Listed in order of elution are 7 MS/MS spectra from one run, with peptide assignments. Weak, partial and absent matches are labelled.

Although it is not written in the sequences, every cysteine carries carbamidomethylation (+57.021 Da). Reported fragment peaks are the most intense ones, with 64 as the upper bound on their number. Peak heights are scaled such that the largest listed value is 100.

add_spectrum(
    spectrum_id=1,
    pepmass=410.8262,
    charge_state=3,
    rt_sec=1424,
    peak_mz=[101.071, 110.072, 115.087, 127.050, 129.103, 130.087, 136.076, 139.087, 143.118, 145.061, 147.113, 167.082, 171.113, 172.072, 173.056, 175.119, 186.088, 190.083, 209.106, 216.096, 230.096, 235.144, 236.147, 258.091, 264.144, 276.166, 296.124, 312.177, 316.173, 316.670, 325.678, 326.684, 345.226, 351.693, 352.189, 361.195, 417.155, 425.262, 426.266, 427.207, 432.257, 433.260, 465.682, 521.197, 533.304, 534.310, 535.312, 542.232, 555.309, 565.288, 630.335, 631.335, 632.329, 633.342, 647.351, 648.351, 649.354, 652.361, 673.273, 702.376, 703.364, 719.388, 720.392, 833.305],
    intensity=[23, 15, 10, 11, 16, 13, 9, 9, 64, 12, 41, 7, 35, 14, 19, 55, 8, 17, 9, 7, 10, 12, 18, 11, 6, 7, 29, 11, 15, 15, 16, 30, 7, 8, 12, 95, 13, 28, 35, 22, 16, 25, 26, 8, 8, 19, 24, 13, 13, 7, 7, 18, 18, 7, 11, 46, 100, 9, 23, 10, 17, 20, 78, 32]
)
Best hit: DGQPCMDHDR (confidence 99%)
Chemical formula: C46H71N17O19S2
Bonds covered: 7 of 9
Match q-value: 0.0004
Measured neutral mass: 1229.457 Da
Residues whose order the peaks leave open: D1-G2, H8-D9
Explained peaks:
Imm-Q 101.07
Imm-H 110.07
a2 145.06
b2 173.06
y1 175.12
y6^2+ 417.16
y3 427.21
y7^2+ 465.68
y8-NH3^2+ 521.20
y4 542.23
y5 673.27
y6 833.31

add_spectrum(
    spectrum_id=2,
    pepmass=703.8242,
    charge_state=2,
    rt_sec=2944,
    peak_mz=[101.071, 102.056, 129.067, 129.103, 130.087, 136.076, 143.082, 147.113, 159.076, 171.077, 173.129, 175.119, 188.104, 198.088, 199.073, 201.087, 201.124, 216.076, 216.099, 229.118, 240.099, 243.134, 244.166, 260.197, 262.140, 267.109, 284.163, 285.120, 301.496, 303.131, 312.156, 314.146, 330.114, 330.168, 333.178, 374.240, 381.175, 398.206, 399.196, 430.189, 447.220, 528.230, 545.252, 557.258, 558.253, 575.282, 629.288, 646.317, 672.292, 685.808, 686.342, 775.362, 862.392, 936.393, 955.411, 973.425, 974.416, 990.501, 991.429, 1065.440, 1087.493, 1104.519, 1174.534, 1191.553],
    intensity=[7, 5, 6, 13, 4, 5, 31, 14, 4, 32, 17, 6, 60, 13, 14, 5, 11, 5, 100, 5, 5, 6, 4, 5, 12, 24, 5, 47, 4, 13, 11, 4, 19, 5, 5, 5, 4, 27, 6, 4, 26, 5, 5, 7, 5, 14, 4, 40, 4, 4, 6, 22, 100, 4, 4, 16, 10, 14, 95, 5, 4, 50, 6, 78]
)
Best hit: NTSLESEAQNADK (confidence 99%)
Chemical formula: C55H91N17O26
Bonds covered: 11 of 12
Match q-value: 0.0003
Taxon: Gallus gallus
Measured neutral mass: 1405.634 Da
Residues whose order the peaks leave open: N1-T2
Explained peaks:
Imm-Q 101.07
Imm-E 102.06
y1-H2O 129.10
y1-NH3 130.09
y1 147.11
int(SL-CO) 173.13
a2 188.10
b2-H2O 198.09
b2-NH3 199.07
int(EA) 201.09
int(SL) 201.12
b2 216.10
int(LE) 243.13
y2 262.14
b3-H2O 285.12
b3 303.13
int(SLE-H2O) 312.16
int(AQN) 314.15
int(SLE) 330.17
y3 333.18
b4-H2O 398.21
y4-NH3 430.19
y4 447.22
b5-NH3 528.23
y5-NH3 558.25
y5 575.28
y6-NH3 629.29
y6 646.32
y7 775.36
y8 862.39
y9-H2O 973.43
y9-NH3 974.42
y9 991.43
y10-NH3 1087.49
y10 1104.52
y11-NH3 1174.53
y11 1191.55

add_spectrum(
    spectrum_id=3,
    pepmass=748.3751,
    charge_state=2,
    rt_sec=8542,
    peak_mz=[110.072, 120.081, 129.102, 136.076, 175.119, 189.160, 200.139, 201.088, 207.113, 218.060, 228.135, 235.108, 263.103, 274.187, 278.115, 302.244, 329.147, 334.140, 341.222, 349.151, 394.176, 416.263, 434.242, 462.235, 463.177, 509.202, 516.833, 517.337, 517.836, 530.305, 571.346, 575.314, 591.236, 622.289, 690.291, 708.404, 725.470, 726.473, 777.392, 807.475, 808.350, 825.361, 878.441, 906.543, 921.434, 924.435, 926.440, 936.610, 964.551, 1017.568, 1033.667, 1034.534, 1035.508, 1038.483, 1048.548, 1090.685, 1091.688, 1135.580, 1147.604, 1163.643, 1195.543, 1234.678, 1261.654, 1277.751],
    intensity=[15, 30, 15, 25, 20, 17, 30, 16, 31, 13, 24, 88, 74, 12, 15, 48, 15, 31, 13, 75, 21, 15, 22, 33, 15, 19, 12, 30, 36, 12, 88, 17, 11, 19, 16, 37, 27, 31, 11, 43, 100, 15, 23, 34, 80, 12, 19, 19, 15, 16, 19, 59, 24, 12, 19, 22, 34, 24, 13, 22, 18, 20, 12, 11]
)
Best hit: AYNILIGELDCSK (confidence 99%)
Chemical formula: C65H106N16O22S
Bonds covered: 8 of 12
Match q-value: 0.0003
Measured neutral mass: 1494.736 Da
Residues whose order the peaks leave open: A1-Y2, G7-E8, C11-K13
Explained peaks:
y1-H2O 129.10
Imm-Y 136.08
a2 207.11
b2 235.11
b3 349.15
y3 394.18
a4 434.24
b4 462.24
y4 509.20
b5 575.31
y5 622.29
y7 808.35
y8 921.43
y10 1147.60
y11 1261.65

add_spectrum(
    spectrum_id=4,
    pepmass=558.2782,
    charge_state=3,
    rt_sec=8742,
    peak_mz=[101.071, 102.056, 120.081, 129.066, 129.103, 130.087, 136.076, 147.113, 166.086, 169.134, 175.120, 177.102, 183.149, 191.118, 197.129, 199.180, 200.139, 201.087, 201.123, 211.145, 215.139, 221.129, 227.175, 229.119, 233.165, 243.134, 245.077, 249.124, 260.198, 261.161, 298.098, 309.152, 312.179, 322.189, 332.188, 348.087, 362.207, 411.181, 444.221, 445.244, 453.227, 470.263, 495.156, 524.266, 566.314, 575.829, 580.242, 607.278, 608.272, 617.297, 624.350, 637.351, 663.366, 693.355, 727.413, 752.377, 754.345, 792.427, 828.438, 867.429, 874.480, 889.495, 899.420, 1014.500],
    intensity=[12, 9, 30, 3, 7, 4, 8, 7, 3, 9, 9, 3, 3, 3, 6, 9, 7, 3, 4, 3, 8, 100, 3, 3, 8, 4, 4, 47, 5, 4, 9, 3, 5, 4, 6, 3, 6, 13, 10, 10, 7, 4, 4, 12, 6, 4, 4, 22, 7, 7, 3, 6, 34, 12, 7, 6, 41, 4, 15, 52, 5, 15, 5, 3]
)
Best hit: LLENM(+15.99)PMPWEQIR (confidence 85%)
Chemical formula: C74H117N19O21S2
Bonds covered: 5 of 12
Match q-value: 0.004
Measured neutral mass: 1671.813 Da
Residues whose order the peaks leave open: E3-N4, P6-M7, P8-I12
Explained peaks:
Imm-Q 101.07
Imm-E 102.06
y1 175.12
a2 199.18
b2 227.18
b4 470.26
b5 617.30
y6 828.44

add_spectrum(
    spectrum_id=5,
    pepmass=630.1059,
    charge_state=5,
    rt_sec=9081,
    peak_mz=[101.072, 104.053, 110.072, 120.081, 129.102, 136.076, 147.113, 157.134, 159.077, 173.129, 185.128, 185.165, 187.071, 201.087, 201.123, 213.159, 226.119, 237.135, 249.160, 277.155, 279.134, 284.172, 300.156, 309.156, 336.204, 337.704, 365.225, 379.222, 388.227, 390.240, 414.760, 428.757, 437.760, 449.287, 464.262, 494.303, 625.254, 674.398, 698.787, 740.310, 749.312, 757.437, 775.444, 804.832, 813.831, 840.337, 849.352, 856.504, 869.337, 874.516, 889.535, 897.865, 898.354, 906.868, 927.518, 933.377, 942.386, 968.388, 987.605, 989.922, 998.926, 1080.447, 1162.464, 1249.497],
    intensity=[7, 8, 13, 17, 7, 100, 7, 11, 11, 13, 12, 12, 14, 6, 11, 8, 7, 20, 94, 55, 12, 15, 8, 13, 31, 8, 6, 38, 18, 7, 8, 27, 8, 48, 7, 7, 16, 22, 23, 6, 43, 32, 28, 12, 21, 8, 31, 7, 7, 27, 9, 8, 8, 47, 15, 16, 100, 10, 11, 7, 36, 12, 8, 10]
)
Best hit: VHVLPQTVLYIADAETFSGHEECHEHK (confidence 99%)
Chemical formula: C139H208N38O44S
Bonds covered: 19 of 26
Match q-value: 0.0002
Measured neutral mass: 3145.493 Da
Residues whose order the peaks leave open: V1-H2, P5-Q6, G19-H20, E21-E25
Explained peaks:
Imm-Q 101.07
Imm-H 110.07
Imm-F 120.08
y1-H2O 129.10
Imm-Y 136.08
y1 147.11
int(IA-CO) 157.13
int(AD-CO) 159.08
int(TV-CO) 173.13
int(IA) 185.13
int(VL-CO) 185.17
int(AD) 187.07
int(AE) 201.09
int(TV) 201.12
int(VL) 213.16
int(PQ) 226.12
b2 237.14
int(LY-CO) 249.16
int(LY) 277.16
y2 284.17
int(IAD) 300.16
b3 336.20
b6^2+ 337.70
b7-H2O^2+ 379.22
b7^2+ 388.23
int(LYI) 390.24
b8-H2O^2+ 428.76
b8^2+ 437.76
b4 449.29
b9^2+ 494.30
y10^2+ 625.25
b6 674.40
y11^2+ 698.79
y12-H2O^2+ 740.31
y12^2+ 749.31
b7-H2O 757.44
b7 775.44
y13-H2O^2+ 804.83
y13^2+ 813.83
y14-H2O^2+ 840.34
y14^2+ 849.35
b8-H2O 856.50
b8 874.52
y15-H2O^2+ 897.87
y15-NH3^2+ 898.35
y15^2+ 906.87
y16-H2O^2+ 933.38
y16^2+ 942.39
y7 968.39
b9 987.61
y17-H2O^2+ 989.92
y17^2+ 998.93
y18^2+ 1080.45
y9 1162.46
y10 1249.50

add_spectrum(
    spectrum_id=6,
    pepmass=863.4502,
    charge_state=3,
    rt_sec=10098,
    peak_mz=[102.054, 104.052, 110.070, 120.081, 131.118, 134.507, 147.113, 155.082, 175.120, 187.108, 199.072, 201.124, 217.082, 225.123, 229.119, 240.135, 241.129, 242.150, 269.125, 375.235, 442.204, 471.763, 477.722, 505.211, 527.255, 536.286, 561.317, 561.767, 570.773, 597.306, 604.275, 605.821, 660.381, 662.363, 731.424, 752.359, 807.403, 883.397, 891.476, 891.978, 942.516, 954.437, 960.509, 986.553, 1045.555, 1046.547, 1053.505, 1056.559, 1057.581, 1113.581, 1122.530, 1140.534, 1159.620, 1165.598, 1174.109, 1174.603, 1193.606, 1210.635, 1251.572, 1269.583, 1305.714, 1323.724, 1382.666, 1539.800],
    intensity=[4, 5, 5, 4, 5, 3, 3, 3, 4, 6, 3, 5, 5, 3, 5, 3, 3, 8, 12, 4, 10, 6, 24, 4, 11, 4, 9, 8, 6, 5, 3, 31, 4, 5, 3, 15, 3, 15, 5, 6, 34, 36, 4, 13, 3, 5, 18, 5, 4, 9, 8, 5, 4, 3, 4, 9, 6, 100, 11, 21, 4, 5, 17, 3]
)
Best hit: LQEEGLHPLFHQLDIDDLQSIK (confidence 60%)
Measured neutral mass: 2587.329 Da
Explained peaks:
Imm-E 102.05
Imm-H 110.07
Imm-F 120.08
y1 147.11
b2-NH3 225.12
b2 242.15
b7 807.40
y15^2+ 891.48
y15^2+ 13C 891.98
y9 1046.55
y10 1159.62
y20-NH3^2+ 1165.60
y20^2+ 1174.11
y20^2+ 13C 1174.60

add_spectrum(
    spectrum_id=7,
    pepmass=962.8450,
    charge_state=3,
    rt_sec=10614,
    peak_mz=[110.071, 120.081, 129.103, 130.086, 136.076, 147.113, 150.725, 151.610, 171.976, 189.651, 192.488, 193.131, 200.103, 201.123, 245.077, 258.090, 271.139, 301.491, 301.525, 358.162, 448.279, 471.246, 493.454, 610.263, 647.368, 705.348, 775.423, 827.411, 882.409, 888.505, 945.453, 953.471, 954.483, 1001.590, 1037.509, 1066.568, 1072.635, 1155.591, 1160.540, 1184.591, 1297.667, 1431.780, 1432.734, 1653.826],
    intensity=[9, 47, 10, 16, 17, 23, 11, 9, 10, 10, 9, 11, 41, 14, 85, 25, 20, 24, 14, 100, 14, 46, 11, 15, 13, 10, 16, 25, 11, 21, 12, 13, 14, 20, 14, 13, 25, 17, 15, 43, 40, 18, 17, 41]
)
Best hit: DELILEGNETELVSNSAALIQQATTVK (confidence 90%)
Chemical formula: C123H208N32O47
Bonds covered: 11 of 26
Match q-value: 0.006
Taxon: Rattus norvegicus
Measured neutral mass: 2885.513 Da
Residues whose order the peaks leave open: D1-E2, L5-V13, S14-A17, Q22-A23, T24-V26
Explained peaks:
y1-H2O 129.10
y1-NH3 130.09
y1 147.11
int(QA) 200.10
int(TV) 201.12
b2 245.08
b3 358.16
y4 448.28
b4 471.25
y6 647.37
y7 775.42
y8 888.51
y9 1001.59
y10 1072.64
y14 1431.78

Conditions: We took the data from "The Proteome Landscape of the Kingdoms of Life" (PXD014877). Experimental condition: organism: Gallus gallus; fraction: high-pH fraction 7. The digestion used trypsin. Fragmentation was carried out by HCD, with Q Exactive as the instrument.